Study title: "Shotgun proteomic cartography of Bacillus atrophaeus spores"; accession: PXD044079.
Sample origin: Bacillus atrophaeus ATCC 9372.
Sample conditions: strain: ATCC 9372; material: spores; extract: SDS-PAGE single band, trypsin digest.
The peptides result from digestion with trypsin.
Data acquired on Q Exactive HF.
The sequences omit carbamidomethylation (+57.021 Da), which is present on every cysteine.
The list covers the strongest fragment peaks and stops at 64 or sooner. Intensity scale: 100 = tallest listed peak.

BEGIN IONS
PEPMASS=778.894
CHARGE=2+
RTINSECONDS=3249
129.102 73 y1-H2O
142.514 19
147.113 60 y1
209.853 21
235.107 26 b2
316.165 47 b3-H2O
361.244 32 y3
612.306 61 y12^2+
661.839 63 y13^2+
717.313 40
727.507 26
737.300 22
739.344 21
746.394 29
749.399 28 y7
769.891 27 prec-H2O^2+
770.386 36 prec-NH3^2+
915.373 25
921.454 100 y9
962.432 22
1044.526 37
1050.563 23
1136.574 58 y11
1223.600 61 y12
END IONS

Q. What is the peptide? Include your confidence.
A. FSVSSKGDSVSDTLK
Conf.: 0.99